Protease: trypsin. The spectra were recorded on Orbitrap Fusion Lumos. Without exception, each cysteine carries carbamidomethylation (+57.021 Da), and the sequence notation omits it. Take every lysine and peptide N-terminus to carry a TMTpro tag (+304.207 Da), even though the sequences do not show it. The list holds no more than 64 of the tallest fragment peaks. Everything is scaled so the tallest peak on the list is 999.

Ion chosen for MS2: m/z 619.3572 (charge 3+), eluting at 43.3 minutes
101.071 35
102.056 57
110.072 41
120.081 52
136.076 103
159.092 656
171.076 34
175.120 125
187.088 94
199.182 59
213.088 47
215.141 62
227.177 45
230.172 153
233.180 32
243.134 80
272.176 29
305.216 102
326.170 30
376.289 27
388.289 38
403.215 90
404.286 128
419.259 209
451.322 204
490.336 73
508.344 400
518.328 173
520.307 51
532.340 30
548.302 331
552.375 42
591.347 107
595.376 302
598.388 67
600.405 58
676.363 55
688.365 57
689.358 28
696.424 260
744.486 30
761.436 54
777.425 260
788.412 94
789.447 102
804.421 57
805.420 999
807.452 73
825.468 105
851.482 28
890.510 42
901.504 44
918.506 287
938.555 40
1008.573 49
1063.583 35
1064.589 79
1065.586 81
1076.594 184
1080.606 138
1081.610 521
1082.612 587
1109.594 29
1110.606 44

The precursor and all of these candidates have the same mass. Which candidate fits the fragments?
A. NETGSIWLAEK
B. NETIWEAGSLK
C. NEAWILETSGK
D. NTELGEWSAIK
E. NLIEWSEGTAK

Final answer: C, NEAWILETSGK. For the b and y ions, the match counts are 3 for A, 3 for B, 10 for C, 3 for D and 3 for E.

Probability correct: 0.99
Peak annotations: 805.420 b4 | 159.092 imm. W | 508.344 y2 | 548.302 b2 | 595.376 y3 | 918.506 b5 | 777.425 a4 | 696.424 y4 | 419.259 b1 | 451.322 y1 | 591.347 a3 | 825.468 y5 | 305.216 tag ion | 243.134 internal LE | 490.336 y2-H2O | 807.452 y5-H2O | 215.141 internal LE-CO | 199.182 internal IL-CO | 102.056 imm. E | 520.307 a2 | 227.177 internal IL | 890.510 a5 | 938.555 y6